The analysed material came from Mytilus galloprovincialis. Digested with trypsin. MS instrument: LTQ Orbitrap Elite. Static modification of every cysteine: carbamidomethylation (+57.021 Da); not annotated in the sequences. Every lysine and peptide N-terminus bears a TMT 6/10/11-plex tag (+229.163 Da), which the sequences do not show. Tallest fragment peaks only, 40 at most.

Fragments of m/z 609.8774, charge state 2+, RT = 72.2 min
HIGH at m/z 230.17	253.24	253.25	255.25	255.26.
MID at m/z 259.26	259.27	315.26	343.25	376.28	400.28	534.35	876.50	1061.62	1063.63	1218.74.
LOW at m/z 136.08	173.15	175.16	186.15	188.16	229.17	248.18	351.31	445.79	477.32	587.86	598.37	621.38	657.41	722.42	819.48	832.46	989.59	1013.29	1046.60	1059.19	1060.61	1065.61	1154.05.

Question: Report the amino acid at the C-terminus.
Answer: K, lysine.

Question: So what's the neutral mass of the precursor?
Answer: Subtract 1.00728 from the m/z and multiply the result by 2: 1217.740 Da.

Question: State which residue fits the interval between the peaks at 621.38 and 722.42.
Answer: Difference 101.04, in line with threonine (T) (residue mass 101.05).

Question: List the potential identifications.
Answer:
1. LGPTSGTK (0.99)

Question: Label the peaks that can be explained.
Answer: 376.28: y1 | 477.32: y2 | 534.35: y3 | 621.38: y4 | 722.42: y5 | 819.48: y6 | 876.50: y7 | 343.25: b1 | 400.28: b2 | 598.37: b4 | 315.26: a1 | 1218.74: precursor | 230.17: intact tag

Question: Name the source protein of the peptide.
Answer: 2-methoxy-6-polyprenyl-1,4-benzoquinol methylase, mitochondrial (MGAL_10B024377, A0A8B6HJG1), residues 95 to 102; it is shared, with other genes numbering 2.